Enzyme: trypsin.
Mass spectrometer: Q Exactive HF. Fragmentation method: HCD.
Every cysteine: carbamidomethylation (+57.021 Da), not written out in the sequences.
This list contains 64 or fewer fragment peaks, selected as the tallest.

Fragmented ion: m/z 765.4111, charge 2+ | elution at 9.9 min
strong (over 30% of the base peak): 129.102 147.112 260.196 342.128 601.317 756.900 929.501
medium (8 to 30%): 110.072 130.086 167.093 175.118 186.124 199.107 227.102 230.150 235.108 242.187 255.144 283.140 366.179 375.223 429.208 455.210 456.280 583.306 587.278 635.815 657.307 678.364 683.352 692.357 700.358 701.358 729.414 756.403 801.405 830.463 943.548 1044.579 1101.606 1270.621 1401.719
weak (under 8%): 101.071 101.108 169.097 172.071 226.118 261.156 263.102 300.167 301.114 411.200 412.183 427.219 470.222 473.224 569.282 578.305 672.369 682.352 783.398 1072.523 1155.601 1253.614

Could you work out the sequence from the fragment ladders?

Precursor (2+) at m/z 765.4111: neutral mass 1528.808 Da.

In the y series, reading runs from the C-terminus and begins at water plus a proton (19.018):
y1 147.112: +128.094 = K
y2 260.196: +113.084 = L/I
y3 375.223: +115.027 = D
y5 601.317: +226.094 = a gap that fits E + P (order open)
y6 729.414: +128.097 = K
y7 830.463: +101.049 = T
y8 943.548: +113.085 = L/I
y9 1044.579: +101.031 = T
y10 1101.606: +57.027 = G
y? 1401.719: +300.113 = a gap that fits H + Y, or N + W (order open)
Subtract the last y ion from the whole peptide (MH+): 128.10 = K

The b series is read from the N-terminus and starts from a proton (1.007):
b2 186.124: +185.117 = a gap that fits G + K (order open)
b3 300.167: +114.043 = N
b4 429.208: +129.041 = E
b6 587.278: +158.070 = a gap that fits A + S, or G + T (order open)
b7 700.358: +113.080 = L/I
b8 801.405: +101.047 = T
b9 929.501: +128.096 = K
b11 1155.601: +226.100 = a gap that fits E + P (order open)
b12 1270.621: +115.020 = D
What is left from the last b ion to MH+ less water: 241.18 = a gap that fits K + L/I (order open)

Given the precursor mass, the b ion at 186.124 and the y ion at 1401.719 break bonds that are 57.02 apart: G

Putting the steps together: KGNEGTLTK<226.100>DLK. This is not a full sequence. L = Leu or Ile.

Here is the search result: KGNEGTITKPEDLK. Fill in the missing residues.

- PE: calculated 226.095, observed 226.100
The peptide's calculated mass is 1528.810 Da.

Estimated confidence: almost certain
Fragment assignments:
101.108 → a1
129.102 → y1-H2O
130.086 → y1-NH3
147.112 → y1
169.097 → b2-NH3
172.071 → int. GN
186.124 → b2
199.107 → int. PE-CO
227.102 → int. PE
230.150 → int. TK
242.187 → y2-H2O
260.196 → y2
283.140 → b3-NH3
300.167 → b3
301.114 → int. GNE
342.128 → int. PED
375.223 → y3
411.200 → b4-H2O
412.183 → b4-NH3
429.208 → b4
455.210 → int. PEDL
470.222 → int. KPED
578.305 → b11^2
583.306 → y5-H2O
587.278 → b6
601.317 → y5
635.815 → b12^2
672.369 → a7
682.352 → b7-H2O
683.352 → b13-H2O^2
692.357 → b13^2
700.358 → b7
701.358 → y13^2
729.414 → y6
756.403 → prec-H2O^2
756.900 → prec-NH3^2
783.398 → b8-H2O
801.405 → b8
830.463 → y7
929.501 → b9
943.548 → y8
1044.579 → y9
1101.606 → y10
1155.601 → b11
1253.614 → b12-NH3
1270.621 → b12
1401.719 → y13